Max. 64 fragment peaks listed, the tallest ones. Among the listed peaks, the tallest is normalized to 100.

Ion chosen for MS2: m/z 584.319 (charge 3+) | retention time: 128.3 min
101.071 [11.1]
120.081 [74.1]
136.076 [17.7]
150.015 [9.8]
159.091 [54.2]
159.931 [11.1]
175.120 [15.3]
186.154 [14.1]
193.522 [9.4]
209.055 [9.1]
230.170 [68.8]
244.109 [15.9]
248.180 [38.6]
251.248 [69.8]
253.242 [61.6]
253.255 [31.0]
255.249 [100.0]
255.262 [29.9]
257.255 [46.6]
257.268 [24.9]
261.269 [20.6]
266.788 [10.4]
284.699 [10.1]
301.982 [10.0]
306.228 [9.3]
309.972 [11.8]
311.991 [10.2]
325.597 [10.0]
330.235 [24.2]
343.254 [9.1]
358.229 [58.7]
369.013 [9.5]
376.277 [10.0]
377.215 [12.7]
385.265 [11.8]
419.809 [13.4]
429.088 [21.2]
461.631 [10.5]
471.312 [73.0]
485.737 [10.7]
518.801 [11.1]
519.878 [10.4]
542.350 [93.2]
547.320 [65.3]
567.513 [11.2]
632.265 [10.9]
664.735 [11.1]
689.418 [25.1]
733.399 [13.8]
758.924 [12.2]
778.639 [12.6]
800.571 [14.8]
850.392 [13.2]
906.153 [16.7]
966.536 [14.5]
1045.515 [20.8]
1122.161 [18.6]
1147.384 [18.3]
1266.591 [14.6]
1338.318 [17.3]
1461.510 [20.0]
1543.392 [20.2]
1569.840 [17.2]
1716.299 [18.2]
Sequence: (+229.16)-QLAFQNSWGITTR
ID confidence: 0.99
Molecular formula: C76[13C]4H124N21[15N]O22
Bonds covered: 8 of 12
Source protein: Bifunctional glutamate/proline--tRNA ligase (A0A3Q2GC26)
Residues: 1320-1332
Protein's organism: Cyprinodon variegatus
Observed mass: 1749.935 Da
Residues the ladder does not order: Q5-S7, G9-I10
Ion assignments:
101.071 [11.1] = immonium Q
120.081 [74.1] = immonium F
136.076 [17.7] = unassigned
150.015 [9.8] = unassigned
159.091 [54.2] = immonium W
159.931 [11.1] = unassigned
175.120 [15.3] = y1
186.154 [14.1] = unassigned
193.522 [9.4] = unassigned
209.055 [9.1] = unassigned
230.170 [68.8] = whole tag
244.109 [15.9] = unassigned
248.180 [38.6] = unassigned
251.248 [69.8] = unassigned
253.242 [61.6] = unassigned
253.255 [31.0] = unassigned
255.249 [100.0] = unassigned
255.262 [29.9] = unassigned
257.255 [46.6] = unassigned
257.268 [24.9] = unassigned
261.269 [20.6] = unassigned
266.788 [10.4] = unassigned
284.699 [10.1] = unassigned
301.982 [10.0] = unassigned
306.228 [9.3] = unassigned
309.972 [11.8] = unassigned
311.991 [10.2] = unassigned
325.597 [10.0] = unassigned
330.235 [24.2] = a1
343.254 [9.1] = unassigned
358.229 [58.7] = b1
369.013 [9.5] = unassigned
376.277 [10.0] = unassigned
377.215 [12.7] = y3
385.265 [11.8] = unassigned
419.809 [13.4] = unassigned
429.088 [21.2] = unassigned
461.631 [10.5] = unassigned
471.312 [73.0] = b2
485.737 [10.7] = unassigned
518.801 [11.1] = unassigned
519.878 [10.4] = unassigned
542.350 [93.2] = b3
547.320 [65.3] = y5
567.513 [11.2] = unassigned
632.265 [10.9] = unassigned
664.735 [11.1] = unassigned
689.418 [25.1] = b4
733.399 [13.8] = y6
758.924 [12.2] = unassigned
778.639 [12.6] = unassigned
800.571 [14.8] = unassigned
850.392 [13.2] = unassigned
906.153 [16.7] = unassigned
966.536 [14.5] = unassigned
1045.515 [20.8] = y9-NH3
1122.161 [18.6] = unassigned
1147.384 [18.3] = unassigned
1266.591 [14.6] = unassigned
1338.318 [17.3] = unassigned
1461.510 [20.0] = unassigned
1543.392 [20.2] = unassigned
1569.840 [17.2] = unassigned
1716.299 [18.2] = unassigned

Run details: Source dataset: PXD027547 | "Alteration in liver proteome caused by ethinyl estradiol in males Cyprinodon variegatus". The specimen is from Cyprinodon variegatus. Sample conditions: run type: fraction series; material: liver; sex: male; TMT mix: 5 ethinyl estradiol 100 ng/L pools and 5 solvent control (DMSO) pools; time: 7 days exposure. Digestion of the proteins employed trypsin. MS instrument: LTQ Orbitrap Elite.